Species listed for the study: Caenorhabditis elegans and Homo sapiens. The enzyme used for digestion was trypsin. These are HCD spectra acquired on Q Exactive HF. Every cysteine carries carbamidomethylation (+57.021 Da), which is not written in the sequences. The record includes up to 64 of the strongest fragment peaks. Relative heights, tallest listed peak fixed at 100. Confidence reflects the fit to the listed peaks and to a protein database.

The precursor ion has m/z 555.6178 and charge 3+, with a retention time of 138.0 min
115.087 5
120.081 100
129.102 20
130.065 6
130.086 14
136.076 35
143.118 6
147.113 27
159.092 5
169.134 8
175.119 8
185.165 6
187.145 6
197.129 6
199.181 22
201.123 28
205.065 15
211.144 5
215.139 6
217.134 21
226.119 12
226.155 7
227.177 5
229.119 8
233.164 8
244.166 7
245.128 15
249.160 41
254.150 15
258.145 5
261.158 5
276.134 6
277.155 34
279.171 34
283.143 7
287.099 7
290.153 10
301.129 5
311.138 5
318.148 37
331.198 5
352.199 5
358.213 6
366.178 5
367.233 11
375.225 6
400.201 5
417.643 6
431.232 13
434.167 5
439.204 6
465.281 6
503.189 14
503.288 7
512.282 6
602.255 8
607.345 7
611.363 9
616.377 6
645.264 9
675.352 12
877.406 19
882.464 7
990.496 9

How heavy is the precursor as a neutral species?
Subtract 1.00728 from the m/z and multiply the result by 3: 1663.832 Da.

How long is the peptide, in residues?
Residue count: 14.

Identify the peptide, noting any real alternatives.
1) M[+15.9949]GLIPFISDYHVEK (confidence 0.99)

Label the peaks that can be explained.
ion	m/z
F immonium	120.081
y1-H2O	129.102
y1-NH3	130.086
Y immonium	136.076
y1	147.113
b2	205.065
b3-CH4SO	254.150
y2-H2O	258.145
a3	290.153
b3	318.148
internal-IPF	358.213
internal-HVE	366.178
b4-CH4SO	367.233
y3	375.225
internal-YHV	400.201
b4	431.232
y7++	439.204
internal-SDYH	503.189
y4	512.282
b6	675.352
y7	877.406
b9	990.496

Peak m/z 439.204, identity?
m/z 439.204 represents y7++, namely the last 7 residues (SDYHVEK), charge 2+.